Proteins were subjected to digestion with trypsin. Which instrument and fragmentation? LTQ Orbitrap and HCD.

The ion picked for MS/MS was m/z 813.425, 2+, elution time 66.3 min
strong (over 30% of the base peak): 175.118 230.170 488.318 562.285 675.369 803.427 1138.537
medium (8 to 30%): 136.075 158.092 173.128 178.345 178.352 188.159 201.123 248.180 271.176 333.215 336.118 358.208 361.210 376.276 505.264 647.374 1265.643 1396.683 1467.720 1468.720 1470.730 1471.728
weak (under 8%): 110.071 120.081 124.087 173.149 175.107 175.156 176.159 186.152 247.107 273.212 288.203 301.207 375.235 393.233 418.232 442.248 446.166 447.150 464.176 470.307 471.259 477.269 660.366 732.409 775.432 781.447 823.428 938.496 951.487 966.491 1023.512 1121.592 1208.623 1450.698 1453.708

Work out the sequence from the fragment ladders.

Charge 2+ and m/z 813.425 put the neutral mass of the precursor at 1624.835 Da.

Here is the y series, read from the C-terminus and starting from water plus a proton (19.018):
y1 175.118: +156.100 = R
y2 288.203: +113.085 = L/I
y3 375.235: +87.032 = S
y4 488.318: +113.083 = L/I
y6 660.366: +172.048 = a gap, perhaps D + G
y7 823.428: +163.062 = Y
y8 951.487: +128.059 = Q
y10 1121.592: +170.105 = a gap, perhaps A + V, or G + L/I
y11 1208.623: +87.031 = S
y12 1265.643: +57.020 = G
Remaining mass between the last y ion and MH+: 360.20 = M with the terminal +229.16

b series, reading in from the N-terminus, initial value a proton (1.007):
b1 361.210: +360.203 = M with the terminal +229.16
b2 418.232: +57.022 = G
b3 505.264: +87.032 = S
b4 562.285: +57.021 = G
b5 675.369: +113.084 = L/I
b6 803.427: +128.058 = Q
b7 966.491: +163.064 = Y
b8 1023.512: +57.021 = G
b9 1138.537: +115.025 = D

Matched to (tmt)-MGSGIQYGDISLR, 1624.845 Da calc. Note that the steps do not separate L from I.

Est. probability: 99%
Identified fragments: 175.118 is y1 +R | 288.203 is y2 +L | 375.235 is y3 +S | 488.318 is y4 +I | 660.366 is y6 +GD | 823.428 is y7 +Y | 951.487 is y8 +Q | 1121.592 is y10 +GI | 1208.623 is y11 +S | 1265.643 is y12 +G | 361.210 is b1 +(tmt)-M | 418.232 is b2 +G | 505.264 is b3 +S | 562.285 is b4 +G | 675.369 is b5 +I | 803.427 is b6 +Q | 966.491 is b7 +Y | 1023.512 is b8 +G | 1138.537 is b9 +D | 158.092 is y1-NH3 | 271.176 is y2-NH3 | 358.208 is y3-NH3 | 470.307 is y4-H2O | 333.215 is a1 | 477.269 is a3 | 647.374 is a5 | 775.432 is a6 | 938.496 is a7 | 173.128 is internal IS-CO | 201.123 is internal IS | 336.118 is internal YGD | 464.176 is internal QYGD | 136.075 is imm(Y) | 230.170 is whole tag